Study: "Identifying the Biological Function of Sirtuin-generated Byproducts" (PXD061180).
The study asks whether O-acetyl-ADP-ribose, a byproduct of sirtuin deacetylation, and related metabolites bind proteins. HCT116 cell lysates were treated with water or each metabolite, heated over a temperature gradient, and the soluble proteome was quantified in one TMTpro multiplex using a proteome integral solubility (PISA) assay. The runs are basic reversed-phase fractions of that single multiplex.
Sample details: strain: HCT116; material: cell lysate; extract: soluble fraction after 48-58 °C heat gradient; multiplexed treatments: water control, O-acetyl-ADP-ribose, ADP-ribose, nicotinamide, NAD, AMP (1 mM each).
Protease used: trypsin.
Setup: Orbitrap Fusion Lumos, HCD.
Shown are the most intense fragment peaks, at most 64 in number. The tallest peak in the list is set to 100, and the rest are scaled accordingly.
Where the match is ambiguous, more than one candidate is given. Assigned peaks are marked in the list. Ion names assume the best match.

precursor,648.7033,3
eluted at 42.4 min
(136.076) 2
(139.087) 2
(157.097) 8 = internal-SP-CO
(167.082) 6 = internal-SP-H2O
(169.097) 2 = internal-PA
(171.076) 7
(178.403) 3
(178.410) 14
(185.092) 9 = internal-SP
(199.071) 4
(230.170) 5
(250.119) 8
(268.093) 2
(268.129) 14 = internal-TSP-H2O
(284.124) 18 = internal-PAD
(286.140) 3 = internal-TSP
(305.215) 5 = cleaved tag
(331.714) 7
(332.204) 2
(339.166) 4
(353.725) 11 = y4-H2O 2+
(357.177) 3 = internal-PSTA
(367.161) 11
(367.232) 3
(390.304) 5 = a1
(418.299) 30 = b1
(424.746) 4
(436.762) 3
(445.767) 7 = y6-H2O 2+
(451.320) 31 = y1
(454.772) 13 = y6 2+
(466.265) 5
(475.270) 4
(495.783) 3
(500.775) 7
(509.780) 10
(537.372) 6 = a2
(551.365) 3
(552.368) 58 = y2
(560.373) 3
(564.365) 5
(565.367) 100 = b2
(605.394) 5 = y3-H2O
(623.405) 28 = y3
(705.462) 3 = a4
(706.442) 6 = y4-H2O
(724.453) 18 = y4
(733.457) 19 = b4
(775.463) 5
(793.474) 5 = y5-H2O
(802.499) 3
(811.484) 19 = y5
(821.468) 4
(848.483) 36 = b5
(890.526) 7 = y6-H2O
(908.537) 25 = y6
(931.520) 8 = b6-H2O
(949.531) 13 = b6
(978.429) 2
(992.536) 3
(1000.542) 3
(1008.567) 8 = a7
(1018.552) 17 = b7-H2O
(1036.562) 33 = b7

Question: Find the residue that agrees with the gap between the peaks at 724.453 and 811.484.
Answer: Peak-to-peak difference 87.031; matches serine (S), residue mass 87.032.

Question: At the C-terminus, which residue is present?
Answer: Lysine, written K.

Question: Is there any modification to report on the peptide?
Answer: Yes, the peptide is modified: a TMTpro tag on the N-terminus and a TMTpro tag on K13.

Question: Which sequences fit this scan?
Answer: {"[TMTpro]-LFPADTSPSTATK[TMTpro]": "almost certain"}

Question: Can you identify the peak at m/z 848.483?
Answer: What appears at m/z 848.483 is b5, namely the first 5 residues (LFPAD), charge 1+.

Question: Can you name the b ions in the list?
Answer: b1, b2, b4, b5, b6 and b7.

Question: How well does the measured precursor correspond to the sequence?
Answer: Since the calculated m/z is 648.7026, the error works out to +1.0 ppm.